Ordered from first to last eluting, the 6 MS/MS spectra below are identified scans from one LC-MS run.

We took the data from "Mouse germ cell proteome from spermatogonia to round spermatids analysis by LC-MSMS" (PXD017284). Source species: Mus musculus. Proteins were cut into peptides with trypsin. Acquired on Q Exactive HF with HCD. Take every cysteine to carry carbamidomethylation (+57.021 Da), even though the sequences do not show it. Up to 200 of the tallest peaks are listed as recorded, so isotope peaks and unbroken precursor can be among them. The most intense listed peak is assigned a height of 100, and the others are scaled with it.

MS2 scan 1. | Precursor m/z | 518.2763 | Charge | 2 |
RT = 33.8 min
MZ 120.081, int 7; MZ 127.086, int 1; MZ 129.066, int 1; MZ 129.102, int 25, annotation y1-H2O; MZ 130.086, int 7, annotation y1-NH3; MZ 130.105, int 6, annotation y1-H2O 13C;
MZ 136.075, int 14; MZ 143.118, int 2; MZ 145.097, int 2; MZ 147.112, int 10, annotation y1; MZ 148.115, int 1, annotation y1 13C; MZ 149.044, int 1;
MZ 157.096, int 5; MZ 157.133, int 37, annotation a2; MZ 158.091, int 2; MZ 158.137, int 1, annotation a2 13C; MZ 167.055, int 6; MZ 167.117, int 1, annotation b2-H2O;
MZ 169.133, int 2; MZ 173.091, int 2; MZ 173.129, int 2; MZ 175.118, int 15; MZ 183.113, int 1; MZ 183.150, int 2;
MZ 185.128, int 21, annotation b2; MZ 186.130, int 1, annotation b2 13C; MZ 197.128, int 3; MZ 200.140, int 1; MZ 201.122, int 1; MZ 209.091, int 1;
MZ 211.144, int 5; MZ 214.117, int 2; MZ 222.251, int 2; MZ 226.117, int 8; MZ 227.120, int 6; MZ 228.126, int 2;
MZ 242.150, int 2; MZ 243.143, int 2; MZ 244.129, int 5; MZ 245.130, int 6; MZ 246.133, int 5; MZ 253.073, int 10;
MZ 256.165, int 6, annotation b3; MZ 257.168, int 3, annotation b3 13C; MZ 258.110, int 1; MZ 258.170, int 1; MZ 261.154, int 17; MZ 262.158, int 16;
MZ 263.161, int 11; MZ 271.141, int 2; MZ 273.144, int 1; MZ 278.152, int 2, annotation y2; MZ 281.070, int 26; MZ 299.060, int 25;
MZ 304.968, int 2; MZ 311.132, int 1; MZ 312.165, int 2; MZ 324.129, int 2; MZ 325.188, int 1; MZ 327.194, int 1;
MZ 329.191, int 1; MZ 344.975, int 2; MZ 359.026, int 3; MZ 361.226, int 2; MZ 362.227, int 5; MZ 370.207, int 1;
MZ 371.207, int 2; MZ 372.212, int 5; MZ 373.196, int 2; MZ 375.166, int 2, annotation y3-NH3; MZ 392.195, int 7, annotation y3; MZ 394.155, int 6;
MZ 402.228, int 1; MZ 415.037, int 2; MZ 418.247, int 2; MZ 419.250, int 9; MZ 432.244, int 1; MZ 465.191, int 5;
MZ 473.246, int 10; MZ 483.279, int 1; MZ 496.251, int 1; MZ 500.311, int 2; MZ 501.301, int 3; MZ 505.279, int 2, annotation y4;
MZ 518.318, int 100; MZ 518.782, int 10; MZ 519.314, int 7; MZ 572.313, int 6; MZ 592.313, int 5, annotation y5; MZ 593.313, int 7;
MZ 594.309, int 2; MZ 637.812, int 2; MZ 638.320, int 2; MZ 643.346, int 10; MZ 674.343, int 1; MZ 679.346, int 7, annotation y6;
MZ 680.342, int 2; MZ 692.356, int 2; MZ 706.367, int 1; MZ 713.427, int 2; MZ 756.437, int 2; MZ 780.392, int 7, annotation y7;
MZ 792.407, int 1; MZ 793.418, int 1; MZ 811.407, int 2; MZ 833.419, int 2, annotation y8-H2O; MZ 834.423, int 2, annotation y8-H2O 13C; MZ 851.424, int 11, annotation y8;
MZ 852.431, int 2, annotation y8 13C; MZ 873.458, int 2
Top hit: ALATSSINMK
ID confidence: near certain, 99%
Other possibilities: none
Backbone bonds with an ion: 8 of 9
Protein match: EH domain-binding protein 1 (Ehbp1, Q69ZW3)
Protein's organism: Mus musculus
Measured neutral mass: 1034.538 Da

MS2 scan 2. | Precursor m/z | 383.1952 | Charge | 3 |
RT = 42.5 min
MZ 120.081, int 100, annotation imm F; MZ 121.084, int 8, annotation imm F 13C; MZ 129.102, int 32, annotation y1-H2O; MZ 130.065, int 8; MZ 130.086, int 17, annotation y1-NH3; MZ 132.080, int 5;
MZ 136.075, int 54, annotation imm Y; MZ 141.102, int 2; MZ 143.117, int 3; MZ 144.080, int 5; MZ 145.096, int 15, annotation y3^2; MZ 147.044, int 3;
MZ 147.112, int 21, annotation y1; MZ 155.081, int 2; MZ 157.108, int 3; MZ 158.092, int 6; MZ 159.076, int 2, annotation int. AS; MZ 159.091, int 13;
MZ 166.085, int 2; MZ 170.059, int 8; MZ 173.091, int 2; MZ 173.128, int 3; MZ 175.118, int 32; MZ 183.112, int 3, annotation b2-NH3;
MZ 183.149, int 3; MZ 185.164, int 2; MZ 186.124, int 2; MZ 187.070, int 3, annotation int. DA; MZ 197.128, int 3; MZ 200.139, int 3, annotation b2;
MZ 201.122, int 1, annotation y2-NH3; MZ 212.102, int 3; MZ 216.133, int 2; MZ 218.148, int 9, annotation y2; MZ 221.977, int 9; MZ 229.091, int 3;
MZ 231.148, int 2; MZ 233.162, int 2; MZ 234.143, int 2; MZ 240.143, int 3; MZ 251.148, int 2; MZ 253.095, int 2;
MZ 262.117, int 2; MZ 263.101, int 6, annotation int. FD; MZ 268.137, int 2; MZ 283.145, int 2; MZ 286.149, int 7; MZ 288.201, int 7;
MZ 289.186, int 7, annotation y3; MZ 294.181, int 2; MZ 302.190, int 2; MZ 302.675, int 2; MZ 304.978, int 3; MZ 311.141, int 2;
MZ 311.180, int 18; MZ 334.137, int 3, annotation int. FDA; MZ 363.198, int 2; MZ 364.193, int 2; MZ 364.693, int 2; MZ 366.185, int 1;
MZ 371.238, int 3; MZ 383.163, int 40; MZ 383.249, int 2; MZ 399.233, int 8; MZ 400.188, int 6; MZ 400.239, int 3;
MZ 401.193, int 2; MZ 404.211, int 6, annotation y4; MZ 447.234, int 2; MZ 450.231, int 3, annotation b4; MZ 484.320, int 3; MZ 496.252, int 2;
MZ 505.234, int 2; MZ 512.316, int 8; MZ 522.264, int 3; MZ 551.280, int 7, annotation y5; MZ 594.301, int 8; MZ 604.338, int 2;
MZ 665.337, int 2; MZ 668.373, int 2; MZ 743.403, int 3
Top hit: KASYFFDAAK
ID confidence: near certain, 99%
Other possibilities: none
Backbone bonds with an ion: 7 of 9
Protein match: WD repeat-containing protein 35 (Wdr35, Q8BND3)
Protein's organism: Mus musculus
Measured neutral mass: 1146.564 Da

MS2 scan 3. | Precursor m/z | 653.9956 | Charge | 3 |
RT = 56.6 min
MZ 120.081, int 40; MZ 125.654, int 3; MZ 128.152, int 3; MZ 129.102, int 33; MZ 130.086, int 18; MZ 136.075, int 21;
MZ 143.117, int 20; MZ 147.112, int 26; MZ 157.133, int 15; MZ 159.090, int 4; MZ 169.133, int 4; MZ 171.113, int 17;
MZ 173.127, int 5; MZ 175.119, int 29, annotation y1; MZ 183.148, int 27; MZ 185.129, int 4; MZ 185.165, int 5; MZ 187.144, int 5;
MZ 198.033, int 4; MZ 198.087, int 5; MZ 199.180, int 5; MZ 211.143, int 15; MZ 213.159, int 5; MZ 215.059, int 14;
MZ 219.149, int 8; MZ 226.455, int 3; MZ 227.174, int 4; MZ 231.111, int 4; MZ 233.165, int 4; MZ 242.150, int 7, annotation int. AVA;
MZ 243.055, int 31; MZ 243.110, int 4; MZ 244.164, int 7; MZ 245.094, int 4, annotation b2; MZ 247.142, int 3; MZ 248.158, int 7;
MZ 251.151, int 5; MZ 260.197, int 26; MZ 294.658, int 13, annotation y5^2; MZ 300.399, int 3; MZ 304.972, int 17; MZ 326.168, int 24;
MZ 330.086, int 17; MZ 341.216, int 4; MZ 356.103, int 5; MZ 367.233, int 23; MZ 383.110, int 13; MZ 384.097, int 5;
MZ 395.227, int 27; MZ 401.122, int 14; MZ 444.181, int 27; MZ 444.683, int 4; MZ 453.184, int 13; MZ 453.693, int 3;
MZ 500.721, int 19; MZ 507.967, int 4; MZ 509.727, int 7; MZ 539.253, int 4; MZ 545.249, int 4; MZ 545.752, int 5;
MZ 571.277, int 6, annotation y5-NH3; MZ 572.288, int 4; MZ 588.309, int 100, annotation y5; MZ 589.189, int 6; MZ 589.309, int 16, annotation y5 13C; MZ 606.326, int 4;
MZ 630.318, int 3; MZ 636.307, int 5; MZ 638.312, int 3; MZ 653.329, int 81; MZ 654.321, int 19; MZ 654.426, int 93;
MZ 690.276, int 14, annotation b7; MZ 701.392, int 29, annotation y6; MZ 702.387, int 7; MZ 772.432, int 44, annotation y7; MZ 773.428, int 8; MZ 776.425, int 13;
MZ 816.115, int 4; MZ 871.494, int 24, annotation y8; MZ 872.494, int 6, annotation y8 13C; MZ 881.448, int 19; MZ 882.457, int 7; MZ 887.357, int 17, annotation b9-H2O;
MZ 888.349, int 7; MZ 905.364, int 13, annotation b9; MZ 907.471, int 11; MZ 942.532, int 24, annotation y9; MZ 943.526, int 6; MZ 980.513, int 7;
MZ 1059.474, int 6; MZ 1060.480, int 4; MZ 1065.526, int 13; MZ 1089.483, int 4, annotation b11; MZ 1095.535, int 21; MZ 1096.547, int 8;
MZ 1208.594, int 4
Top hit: M[Oxidation]PSESAAQSLAVALPSQTR
ID confidence: near certain, 99%
Other possibilities: none
Backbone bonds with an ion: 9 of 18
Protein match: Pleiotropic regulator 1 (Plrg1, Q922V4)
Protein's organism: Mus musculus
Measured neutral mass: 1958.965 Da

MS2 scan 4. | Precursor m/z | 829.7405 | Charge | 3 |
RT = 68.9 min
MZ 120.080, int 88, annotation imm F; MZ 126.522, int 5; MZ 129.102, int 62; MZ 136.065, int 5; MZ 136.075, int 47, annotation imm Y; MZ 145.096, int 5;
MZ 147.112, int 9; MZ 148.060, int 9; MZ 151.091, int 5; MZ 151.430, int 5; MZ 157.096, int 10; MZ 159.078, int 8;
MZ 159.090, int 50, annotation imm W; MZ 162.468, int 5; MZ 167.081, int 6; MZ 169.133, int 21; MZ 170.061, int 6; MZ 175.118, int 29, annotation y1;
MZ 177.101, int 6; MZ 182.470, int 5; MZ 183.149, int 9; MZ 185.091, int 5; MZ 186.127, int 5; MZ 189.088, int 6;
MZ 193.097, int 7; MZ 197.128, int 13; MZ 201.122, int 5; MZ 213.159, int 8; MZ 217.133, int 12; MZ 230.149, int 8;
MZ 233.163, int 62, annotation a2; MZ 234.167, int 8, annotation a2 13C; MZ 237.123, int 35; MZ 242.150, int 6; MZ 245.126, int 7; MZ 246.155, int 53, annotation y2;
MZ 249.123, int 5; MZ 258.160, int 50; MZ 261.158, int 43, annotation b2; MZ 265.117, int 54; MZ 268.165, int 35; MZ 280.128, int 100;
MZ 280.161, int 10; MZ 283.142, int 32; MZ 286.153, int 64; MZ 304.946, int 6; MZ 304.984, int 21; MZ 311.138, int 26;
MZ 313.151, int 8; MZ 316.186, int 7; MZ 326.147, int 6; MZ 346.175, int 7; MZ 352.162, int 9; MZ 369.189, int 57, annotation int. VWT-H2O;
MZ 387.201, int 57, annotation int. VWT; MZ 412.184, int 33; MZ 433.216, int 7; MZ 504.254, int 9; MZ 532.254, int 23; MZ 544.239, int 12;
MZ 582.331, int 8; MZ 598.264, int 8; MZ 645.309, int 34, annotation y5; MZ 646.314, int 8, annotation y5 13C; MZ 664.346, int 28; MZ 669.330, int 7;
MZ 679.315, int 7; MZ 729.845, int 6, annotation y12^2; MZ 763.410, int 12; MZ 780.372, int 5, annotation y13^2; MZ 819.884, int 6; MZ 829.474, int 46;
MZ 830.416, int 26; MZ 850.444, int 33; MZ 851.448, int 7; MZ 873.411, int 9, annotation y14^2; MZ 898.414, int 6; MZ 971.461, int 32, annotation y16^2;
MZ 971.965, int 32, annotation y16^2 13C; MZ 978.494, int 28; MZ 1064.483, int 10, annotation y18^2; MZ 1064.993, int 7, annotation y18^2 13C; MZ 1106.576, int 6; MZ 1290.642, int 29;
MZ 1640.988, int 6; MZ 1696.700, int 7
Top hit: LFVGEPVWTPYNRPADHFDAR
ID confidence: very likely, 90%
Other possibilities: none
Backbone bonds with an ion: 9 of 20
Protein match: Acireductone dioxygenase (Adi1, Q99JT9)
Protein's organism: Mus musculus
Measured neutral mass: 2486.200 Da

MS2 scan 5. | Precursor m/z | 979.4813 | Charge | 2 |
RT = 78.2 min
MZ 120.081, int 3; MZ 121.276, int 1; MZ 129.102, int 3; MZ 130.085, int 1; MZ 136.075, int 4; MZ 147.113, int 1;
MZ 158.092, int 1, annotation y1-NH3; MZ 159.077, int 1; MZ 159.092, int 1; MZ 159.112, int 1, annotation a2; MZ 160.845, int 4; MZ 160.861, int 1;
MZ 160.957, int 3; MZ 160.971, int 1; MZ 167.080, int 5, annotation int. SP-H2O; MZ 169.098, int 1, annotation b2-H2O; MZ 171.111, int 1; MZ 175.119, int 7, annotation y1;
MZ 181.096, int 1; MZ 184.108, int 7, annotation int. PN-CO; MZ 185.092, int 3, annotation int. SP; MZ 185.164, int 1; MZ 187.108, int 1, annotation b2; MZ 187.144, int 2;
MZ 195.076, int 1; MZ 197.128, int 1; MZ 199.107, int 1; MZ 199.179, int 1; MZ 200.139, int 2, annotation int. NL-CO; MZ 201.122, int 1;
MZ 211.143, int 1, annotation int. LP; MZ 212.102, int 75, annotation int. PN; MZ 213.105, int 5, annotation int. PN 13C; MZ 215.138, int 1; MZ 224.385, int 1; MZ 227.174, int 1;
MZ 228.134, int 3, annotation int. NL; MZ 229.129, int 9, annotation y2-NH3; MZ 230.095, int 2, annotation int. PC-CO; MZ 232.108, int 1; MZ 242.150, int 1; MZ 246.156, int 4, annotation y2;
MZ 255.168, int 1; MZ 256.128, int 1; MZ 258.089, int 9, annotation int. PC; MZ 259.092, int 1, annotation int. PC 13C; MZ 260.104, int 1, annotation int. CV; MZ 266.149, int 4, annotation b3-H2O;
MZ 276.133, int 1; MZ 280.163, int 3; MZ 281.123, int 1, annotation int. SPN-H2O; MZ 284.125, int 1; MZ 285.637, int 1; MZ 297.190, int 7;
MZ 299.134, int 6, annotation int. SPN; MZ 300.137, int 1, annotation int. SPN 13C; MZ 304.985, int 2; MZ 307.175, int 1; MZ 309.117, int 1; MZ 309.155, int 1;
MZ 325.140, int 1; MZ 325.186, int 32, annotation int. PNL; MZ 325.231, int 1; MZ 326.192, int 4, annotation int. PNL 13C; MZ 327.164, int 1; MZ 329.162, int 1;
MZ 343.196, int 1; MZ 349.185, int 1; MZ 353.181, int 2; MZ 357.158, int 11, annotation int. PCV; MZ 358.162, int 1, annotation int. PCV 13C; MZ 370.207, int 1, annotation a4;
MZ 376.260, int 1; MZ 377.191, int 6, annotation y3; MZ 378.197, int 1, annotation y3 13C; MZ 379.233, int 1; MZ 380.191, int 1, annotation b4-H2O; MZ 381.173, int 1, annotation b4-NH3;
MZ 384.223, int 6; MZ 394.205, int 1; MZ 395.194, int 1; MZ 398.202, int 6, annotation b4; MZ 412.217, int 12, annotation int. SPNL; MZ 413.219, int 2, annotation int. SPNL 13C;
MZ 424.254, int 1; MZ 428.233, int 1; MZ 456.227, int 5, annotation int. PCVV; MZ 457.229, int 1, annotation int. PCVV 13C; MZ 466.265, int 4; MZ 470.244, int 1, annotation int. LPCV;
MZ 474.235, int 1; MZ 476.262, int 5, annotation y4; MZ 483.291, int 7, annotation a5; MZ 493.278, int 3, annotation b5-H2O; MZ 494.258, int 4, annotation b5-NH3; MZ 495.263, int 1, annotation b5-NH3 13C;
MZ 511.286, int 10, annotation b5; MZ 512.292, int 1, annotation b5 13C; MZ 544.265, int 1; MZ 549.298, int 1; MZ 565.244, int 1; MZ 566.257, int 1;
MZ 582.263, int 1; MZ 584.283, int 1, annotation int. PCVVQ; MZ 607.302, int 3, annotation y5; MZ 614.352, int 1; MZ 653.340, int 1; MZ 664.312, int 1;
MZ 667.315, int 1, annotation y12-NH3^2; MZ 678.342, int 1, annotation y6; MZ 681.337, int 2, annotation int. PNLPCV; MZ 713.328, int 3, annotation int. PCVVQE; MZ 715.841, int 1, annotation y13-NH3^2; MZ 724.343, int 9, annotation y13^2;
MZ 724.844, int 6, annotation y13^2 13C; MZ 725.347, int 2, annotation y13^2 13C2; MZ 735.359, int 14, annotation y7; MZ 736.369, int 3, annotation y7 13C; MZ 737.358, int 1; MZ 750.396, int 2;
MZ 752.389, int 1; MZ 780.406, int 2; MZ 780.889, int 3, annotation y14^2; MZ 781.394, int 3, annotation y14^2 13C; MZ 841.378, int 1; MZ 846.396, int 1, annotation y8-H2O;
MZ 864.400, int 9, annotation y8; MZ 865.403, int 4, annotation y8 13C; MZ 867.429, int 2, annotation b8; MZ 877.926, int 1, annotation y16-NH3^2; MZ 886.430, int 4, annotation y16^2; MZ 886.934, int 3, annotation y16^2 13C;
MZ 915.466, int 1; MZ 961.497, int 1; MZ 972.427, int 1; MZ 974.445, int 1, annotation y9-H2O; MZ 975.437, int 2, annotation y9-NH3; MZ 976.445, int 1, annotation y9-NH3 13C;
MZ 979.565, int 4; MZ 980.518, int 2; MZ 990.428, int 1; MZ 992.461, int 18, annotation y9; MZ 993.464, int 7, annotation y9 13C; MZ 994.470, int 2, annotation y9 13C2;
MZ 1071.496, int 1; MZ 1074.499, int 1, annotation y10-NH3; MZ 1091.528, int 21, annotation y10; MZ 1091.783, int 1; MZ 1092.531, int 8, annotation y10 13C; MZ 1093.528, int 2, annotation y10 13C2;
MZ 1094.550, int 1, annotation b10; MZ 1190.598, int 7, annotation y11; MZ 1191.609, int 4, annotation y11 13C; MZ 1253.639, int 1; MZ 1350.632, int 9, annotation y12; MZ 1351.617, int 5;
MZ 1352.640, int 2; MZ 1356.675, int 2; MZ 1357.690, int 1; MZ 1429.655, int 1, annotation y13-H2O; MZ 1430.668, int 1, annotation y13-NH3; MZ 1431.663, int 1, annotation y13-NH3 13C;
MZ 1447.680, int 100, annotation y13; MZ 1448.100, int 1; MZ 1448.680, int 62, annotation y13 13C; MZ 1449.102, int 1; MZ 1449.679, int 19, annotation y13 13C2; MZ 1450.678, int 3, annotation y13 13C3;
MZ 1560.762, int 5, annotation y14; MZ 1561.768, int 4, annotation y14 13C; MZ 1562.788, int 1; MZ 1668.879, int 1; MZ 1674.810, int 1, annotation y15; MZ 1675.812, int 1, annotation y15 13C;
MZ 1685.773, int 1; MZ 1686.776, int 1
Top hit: VSPNLPCVVQEGAMVMAR
ID confidence: near certain, 99%
Other possibilities: none
Backbone bonds with an ion: 16 of 17
Protein match: Pyrroline-5-carboxylate reductase 3 (Pycr3, Q9DCC4)
Protein's organism: Mus musculus
Measured neutral mass: 1956.948 Da

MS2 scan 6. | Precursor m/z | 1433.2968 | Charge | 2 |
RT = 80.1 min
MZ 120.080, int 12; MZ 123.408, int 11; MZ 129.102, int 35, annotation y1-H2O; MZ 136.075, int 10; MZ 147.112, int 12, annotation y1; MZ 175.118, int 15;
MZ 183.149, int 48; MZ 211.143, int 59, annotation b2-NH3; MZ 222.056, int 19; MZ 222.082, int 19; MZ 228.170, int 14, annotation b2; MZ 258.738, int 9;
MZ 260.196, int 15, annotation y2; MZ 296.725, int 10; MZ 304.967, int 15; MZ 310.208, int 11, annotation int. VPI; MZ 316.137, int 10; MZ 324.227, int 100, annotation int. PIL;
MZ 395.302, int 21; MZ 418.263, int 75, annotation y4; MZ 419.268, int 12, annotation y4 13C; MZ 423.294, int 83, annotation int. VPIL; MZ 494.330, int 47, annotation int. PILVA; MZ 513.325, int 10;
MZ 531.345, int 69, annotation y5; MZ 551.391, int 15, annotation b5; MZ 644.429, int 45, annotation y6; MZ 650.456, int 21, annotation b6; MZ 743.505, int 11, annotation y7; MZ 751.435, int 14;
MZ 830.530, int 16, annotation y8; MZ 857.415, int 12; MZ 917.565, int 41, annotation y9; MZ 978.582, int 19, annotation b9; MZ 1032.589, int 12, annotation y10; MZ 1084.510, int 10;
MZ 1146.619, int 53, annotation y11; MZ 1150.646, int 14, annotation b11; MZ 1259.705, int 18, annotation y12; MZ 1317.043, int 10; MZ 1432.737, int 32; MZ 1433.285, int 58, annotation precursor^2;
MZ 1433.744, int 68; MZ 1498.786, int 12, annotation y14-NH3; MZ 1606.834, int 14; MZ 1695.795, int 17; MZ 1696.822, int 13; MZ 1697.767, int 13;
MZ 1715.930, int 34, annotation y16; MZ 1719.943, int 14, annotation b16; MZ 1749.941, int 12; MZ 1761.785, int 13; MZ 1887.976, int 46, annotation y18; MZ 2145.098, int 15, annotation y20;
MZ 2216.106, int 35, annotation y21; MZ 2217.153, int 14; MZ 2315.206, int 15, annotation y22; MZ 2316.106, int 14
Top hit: KVPILVAQEGDSLQQLNDSSVIISALK
ID confidence: near certain, 99%
Other possibilities: none
Backbone bonds with an ion: 17 of 26
Protein match: Prostaglandin E synthase 2 (Ptges2, Q8BWM0)
Protein's organism: Mus musculus
Measured neutral mass: 2864.579 Da